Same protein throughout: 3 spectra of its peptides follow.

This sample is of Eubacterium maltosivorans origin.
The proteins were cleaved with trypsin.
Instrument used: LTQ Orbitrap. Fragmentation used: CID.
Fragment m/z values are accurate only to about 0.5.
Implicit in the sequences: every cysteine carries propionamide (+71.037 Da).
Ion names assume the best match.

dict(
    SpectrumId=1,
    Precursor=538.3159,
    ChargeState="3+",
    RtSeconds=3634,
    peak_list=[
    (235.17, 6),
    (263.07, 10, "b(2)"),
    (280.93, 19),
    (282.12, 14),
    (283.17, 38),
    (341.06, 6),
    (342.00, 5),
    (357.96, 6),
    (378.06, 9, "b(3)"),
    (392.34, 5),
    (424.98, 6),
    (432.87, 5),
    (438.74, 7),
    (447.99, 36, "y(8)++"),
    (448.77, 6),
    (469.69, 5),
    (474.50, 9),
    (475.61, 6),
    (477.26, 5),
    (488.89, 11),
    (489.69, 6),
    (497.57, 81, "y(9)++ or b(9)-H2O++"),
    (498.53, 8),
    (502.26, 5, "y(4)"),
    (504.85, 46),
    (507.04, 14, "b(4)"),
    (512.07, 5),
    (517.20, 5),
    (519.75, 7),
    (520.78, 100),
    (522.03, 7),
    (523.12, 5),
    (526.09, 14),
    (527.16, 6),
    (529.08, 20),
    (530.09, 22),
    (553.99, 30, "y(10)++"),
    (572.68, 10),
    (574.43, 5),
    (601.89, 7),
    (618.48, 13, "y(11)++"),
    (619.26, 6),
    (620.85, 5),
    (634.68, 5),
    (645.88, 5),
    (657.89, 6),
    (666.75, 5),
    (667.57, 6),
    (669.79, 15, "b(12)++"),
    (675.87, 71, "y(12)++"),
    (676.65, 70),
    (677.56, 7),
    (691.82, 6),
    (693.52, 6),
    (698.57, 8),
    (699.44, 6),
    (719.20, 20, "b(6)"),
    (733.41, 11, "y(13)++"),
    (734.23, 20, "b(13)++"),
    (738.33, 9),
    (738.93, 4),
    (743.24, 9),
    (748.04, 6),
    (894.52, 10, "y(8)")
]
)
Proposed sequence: FDDEIVPVPVKVKK (confidence 99%)

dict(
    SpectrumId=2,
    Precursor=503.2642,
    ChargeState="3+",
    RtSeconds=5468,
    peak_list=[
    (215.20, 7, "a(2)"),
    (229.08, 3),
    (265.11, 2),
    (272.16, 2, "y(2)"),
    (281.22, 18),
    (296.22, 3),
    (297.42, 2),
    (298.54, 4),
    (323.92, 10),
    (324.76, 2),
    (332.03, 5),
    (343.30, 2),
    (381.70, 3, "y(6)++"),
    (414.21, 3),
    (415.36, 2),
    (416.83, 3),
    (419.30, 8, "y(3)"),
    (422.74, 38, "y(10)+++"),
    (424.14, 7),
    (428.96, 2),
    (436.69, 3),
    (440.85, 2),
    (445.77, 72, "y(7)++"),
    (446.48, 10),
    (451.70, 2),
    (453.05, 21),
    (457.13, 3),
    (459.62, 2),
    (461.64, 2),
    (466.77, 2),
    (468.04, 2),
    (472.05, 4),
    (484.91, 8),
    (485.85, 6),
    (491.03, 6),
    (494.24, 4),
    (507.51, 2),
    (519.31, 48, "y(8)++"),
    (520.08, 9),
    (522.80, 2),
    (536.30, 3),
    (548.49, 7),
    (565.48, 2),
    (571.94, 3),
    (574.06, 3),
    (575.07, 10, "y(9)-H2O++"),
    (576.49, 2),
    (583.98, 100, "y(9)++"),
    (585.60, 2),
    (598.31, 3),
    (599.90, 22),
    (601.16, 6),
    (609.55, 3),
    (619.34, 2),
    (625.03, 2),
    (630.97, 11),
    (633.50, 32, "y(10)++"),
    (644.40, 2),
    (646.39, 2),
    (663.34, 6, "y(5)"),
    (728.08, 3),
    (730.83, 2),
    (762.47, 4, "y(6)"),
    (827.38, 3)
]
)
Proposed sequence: EIVEFKVDEFPR (confidence 99%)

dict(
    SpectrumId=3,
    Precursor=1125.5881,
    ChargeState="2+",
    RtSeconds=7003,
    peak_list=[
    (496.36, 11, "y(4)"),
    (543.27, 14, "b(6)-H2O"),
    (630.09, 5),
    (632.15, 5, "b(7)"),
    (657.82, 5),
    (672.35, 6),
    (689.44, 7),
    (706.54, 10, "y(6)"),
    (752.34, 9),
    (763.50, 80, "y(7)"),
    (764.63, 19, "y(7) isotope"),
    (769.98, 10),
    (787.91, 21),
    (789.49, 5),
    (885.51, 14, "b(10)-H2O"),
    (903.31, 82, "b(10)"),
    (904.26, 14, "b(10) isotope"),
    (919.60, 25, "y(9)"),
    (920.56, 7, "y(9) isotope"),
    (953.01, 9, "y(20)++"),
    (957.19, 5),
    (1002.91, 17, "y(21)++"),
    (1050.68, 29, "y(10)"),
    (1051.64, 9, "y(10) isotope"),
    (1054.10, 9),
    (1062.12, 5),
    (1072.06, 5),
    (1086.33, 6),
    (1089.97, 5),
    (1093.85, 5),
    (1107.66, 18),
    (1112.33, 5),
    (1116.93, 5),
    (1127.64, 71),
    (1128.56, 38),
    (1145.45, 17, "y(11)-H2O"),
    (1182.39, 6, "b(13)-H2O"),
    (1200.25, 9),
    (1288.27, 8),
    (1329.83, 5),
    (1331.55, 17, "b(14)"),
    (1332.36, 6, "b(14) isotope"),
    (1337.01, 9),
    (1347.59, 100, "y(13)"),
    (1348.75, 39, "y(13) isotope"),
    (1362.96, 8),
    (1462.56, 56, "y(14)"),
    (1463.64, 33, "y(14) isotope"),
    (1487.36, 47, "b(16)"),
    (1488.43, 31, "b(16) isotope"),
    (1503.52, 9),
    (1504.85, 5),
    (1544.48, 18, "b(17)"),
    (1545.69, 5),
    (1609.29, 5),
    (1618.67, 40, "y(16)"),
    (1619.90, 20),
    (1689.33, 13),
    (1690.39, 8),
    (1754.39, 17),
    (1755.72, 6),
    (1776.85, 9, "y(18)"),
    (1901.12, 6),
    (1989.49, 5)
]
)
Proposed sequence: FVVGASAGVDPSIMGVGPIFSSR (confidence 99%)

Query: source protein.
Acetyl-CoA acetyltransferase (CPZ25_015195, A0A4V1GMA6).

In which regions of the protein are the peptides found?
FDDEIVPVPVKVKK (196-209), EIVEFKVDEFPR (210-221), FVVGASAGVDPSIMGVGPIFSSR (276-298).

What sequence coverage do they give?
Coverage: 49 of 393 residues, 12%.